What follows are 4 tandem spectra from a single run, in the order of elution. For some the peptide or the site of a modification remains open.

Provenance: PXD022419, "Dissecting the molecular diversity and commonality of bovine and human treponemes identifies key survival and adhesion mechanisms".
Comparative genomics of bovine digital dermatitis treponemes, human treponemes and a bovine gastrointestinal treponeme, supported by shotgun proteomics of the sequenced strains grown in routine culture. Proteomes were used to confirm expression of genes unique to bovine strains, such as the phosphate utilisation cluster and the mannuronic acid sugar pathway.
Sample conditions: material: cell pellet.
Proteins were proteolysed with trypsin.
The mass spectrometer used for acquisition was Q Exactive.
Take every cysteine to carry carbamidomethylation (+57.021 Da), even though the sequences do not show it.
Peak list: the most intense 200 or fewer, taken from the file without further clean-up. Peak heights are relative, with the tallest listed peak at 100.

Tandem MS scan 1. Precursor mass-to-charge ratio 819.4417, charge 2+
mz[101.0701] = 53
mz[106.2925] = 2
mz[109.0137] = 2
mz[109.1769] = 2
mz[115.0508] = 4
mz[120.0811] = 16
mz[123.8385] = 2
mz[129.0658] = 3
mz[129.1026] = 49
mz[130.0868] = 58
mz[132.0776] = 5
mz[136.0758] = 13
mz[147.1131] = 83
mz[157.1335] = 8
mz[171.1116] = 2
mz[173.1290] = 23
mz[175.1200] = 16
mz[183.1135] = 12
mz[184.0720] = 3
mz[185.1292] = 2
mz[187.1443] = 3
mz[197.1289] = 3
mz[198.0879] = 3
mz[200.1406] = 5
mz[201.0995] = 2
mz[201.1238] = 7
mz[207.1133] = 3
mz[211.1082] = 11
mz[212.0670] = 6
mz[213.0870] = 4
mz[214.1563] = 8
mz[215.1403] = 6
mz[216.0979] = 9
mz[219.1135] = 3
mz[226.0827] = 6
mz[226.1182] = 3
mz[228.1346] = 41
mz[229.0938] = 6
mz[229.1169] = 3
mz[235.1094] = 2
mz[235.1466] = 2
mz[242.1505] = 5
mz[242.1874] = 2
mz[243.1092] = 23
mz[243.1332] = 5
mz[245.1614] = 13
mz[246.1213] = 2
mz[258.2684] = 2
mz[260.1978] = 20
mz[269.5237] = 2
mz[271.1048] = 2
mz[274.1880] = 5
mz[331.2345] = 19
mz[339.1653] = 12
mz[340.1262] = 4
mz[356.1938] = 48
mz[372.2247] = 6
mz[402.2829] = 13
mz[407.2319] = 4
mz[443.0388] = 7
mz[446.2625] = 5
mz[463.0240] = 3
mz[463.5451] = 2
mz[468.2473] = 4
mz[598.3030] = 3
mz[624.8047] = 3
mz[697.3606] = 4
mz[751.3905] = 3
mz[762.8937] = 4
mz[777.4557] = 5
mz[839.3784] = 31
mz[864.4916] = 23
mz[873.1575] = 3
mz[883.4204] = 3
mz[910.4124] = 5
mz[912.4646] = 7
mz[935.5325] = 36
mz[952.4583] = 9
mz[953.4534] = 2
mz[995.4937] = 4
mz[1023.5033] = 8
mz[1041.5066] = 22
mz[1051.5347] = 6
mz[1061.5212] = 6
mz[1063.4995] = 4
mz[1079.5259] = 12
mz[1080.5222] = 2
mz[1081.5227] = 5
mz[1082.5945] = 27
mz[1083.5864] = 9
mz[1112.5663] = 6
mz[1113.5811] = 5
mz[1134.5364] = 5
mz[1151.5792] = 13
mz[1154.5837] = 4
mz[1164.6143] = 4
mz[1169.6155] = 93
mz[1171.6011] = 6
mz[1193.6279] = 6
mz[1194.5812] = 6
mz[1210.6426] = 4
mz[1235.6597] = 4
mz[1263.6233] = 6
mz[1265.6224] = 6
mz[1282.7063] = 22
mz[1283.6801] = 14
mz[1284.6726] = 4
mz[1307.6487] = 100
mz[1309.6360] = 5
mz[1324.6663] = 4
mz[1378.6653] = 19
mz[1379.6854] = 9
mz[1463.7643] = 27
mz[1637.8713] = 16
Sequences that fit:
1. LNQIGTVTETIDAIK with a sodium ion in place of a proton (+21.982 Da) (unlocalised), probability 90%
Identified fragments:
- imm(Q), 101.0701
- y1-H2O, 129.1026
- y1-NH3, 130.0868
- y1, 147.1131
- internal-AI-CO, 157.1335
- internal-IG, 171.1116
- internal-TV-CO, 173.1290
- internal-TV-H2O, 183.1135
- internal-AI, 185.1292
- internal-TI-CO, 187.1443
- internal-TI-H2O, 197.1289
- a2, 200.1406
- internal-TV, 201.1238
- b2-NH3, 211.1082
- internal-QI-CO, 214.1563
- internal-TI, 215.1403
- b2, 228.1346
- internal-ID, 229.1169
- internal-QI, 242.1505
- y2-H2O, 242.1874
- internal-NQ, 243.1092
- y2, 260.1978
- y3, 331.2345
- b3-NH3, 339.1653
- b3, 356.1938
- y4, 446.2625
- y13-NH3++, 697.3606
- y14++, 762.8937
- y8, 912.4646
- a10, 1051.5347
- b10-H2O, 1061.5212
- b10, 1079.5259
- b10 isotope, 1080.5222
- y11-H2O, 1151.5792
- y11, 1169.6155
- b12, 1307.6487
- parent, 1637.8713

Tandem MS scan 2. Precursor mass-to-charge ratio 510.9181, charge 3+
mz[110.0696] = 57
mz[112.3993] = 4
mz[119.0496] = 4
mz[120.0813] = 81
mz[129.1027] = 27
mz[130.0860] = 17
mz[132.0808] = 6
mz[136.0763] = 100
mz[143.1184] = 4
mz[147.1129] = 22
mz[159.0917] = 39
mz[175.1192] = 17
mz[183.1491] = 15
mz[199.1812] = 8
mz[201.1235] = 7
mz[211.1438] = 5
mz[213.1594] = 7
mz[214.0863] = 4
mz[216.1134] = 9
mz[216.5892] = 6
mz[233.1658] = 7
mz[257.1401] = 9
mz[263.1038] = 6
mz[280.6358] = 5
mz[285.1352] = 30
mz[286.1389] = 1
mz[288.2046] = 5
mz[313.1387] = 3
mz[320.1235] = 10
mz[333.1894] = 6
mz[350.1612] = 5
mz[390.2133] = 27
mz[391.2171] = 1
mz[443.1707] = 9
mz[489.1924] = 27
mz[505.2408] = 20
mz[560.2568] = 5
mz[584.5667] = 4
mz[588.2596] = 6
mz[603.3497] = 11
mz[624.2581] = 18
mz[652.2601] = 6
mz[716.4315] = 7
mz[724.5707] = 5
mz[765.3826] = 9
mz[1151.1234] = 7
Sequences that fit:
1. HFM[Oxidation]GYLLFDGWK picked at isotope +1, probability 99%
Molecular formula: C75H100N16O17S
Theoretical neutral mass: 1528.7173 Da
Backbone bonds with an ion: 8 of 11
Order taken from the database: H1-F2, L6-F8
Identified fragments:
- imm(H), 110.0696
- imm(F), 120.0813
- y1-H2O, 129.1027
- y1-NH3, 130.0860
- imm(Y), 136.0763
- y1, 147.1129
- imm(W), 159.0917
- b3++, 216.5892
- a2, 257.1401
- internal-FD, 263.1038
- b2, 285.1352
- b2 isotope, 286.1389
- internal-FDG, 320.1235
- y2, 333.1894
- y3, 390.2133
- y3 isotope, 391.2171
- b4, 489.1924
- y4, 505.2408
- b5-CH4SO, 588.2596
- a5, 624.2581
- b5, 652.2601

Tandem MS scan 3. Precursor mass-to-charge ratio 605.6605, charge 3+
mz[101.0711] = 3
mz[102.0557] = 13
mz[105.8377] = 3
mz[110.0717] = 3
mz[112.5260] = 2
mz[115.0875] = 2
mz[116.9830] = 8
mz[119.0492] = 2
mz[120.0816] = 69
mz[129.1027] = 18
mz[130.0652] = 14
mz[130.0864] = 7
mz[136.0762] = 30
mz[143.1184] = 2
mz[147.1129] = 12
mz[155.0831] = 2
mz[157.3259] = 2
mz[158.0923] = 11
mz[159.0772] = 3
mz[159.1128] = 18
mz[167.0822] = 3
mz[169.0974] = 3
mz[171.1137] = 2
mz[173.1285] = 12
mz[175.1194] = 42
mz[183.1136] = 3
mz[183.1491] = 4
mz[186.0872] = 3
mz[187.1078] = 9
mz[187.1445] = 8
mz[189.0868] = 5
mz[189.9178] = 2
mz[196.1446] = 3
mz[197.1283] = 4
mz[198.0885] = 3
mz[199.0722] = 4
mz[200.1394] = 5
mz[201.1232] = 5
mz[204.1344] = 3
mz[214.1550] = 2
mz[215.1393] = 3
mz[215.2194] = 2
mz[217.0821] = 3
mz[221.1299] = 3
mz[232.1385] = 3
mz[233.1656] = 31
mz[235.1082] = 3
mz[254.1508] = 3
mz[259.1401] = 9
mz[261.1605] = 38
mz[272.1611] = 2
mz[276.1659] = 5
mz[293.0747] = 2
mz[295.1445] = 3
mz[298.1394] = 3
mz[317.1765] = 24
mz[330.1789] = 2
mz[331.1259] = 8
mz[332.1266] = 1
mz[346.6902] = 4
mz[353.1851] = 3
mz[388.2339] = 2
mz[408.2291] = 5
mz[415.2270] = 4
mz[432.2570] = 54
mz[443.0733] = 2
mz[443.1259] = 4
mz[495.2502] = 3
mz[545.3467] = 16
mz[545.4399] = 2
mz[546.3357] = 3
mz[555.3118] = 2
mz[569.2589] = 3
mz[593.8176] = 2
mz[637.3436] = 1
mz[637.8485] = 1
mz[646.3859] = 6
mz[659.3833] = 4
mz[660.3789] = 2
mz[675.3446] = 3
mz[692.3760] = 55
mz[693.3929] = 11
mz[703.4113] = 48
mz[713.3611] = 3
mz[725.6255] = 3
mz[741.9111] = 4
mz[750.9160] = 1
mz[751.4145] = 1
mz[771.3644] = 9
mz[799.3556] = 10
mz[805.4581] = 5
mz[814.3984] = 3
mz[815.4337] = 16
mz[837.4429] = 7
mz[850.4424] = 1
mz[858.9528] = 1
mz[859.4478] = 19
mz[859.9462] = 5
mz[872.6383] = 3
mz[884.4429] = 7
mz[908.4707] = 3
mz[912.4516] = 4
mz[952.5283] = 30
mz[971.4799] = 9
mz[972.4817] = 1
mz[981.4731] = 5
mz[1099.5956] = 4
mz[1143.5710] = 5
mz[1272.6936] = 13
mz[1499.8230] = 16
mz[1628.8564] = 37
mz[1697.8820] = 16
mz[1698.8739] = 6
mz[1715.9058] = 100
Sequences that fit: unidentified

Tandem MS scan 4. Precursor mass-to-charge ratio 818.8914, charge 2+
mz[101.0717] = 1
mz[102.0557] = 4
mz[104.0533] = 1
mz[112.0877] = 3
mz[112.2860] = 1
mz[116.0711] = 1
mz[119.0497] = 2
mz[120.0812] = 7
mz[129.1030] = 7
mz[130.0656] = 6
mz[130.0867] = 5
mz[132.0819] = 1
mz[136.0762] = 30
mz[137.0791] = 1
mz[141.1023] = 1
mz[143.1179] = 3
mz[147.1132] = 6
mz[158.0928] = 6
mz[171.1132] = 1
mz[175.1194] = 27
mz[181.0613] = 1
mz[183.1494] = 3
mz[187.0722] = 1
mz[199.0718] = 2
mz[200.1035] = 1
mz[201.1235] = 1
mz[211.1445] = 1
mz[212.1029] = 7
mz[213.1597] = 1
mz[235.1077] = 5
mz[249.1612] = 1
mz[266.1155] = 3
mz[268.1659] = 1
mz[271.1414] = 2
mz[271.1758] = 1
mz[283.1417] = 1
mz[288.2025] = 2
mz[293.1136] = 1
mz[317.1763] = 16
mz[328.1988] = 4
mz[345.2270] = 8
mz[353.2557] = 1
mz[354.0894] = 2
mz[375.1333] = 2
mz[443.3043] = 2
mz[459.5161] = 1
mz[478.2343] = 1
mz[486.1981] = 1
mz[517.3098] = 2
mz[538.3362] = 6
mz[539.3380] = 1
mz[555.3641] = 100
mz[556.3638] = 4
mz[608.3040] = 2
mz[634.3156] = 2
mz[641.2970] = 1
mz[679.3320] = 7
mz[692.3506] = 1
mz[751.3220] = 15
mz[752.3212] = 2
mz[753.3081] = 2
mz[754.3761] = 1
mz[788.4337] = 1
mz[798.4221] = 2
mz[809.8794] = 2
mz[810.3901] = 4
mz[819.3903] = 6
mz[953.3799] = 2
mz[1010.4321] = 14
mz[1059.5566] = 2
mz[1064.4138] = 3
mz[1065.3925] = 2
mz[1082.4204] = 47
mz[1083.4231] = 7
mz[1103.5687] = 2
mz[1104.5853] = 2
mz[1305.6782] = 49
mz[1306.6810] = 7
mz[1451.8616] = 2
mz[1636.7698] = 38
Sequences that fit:
1. ESDWGWAIDPIGLR with a sodium ion in place of a proton (+21.982 Da) (unlocalised), probability 40%
2. another sequence or form, probability 60%
Identified fragments:
- a1, 102.0557
- imm(R-NH3), 112.0877
- internal-IG-CO, 143.1179
- y1-NH3, 158.0928
- internal-IG, 171.1132
- y1, 175.1194
- internal-PI-CO, 183.1494
- b2-H2O, 199.0718
- internal-PI, 211.1445
- internal-PIG, 268.1659
- y2-NH3, 271.1758
- y2, 288.2025
- y3-NH3, 328.1988
- y3, 345.2270
- y5-NH3, 538.3362
- y5-NH3 isotope, 539.3380
- y5, 555.3641
- y5 isotope, 556.3638
- y13++, 754.3761
- y7-NH3, 788.4337
- parent-H2O++, 809.8794
- parent-NH3++, 810.3901
- b9-H2O, 1064.4138
- b9, 1082.4204
- b9 isotope, 1083.4231
- y11, 1305.6782
- y11 isotope, 1306.6810